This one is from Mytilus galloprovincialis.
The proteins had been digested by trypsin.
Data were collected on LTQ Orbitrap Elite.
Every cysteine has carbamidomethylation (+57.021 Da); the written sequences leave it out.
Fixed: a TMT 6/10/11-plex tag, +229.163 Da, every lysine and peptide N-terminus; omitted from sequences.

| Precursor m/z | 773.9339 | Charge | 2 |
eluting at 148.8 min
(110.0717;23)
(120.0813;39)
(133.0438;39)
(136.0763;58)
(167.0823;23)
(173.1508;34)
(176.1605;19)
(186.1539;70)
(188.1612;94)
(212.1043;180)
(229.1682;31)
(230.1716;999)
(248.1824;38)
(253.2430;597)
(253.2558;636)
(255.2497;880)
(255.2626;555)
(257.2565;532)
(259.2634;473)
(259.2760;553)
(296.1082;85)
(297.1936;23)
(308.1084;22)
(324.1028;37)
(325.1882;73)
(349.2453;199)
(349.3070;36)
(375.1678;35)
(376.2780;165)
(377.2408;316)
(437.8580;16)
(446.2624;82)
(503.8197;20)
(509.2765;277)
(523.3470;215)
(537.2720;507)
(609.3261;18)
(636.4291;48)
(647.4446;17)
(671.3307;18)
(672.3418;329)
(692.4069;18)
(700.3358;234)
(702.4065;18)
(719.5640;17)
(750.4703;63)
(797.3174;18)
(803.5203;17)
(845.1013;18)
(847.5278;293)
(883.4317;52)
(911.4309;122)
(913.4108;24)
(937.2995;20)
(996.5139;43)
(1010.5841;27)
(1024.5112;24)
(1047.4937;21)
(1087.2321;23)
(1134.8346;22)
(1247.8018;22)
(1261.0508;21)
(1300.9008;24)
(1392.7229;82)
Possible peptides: {"FCYPNIFK": "99%"}
Modifications: only the fixed ones
Error: +7.3 ppm
Backbone bonds with an ion: 7 of 7
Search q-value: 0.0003
Protein: Mitochondrial carrier (MGAL_10B090747, A0A8B6CZS1)
Protein's organism: Mytilus galloprovincialis
Peak assignments: 230.17 = intact tag | 537.27 = b2 | 672.34 = a3 | 377.24 = b1 | 847.53 = y5 | 509.28 = a2 | 700.34 = b3 | 523.35 = y2 | 349.25 = a1 | 376.28 = y1 | 911.43 = b5 | 325.19 = int(PNI) | 750.47 = y4 | 136.08 = imm. Y | 883.43 = a5 | 636.43 = y3 | 120.08 = imm. F | 133.04 = imm. C(cam) | 375.17 = int(YPN) | 1010.58 = y6 | 1024.51 = b6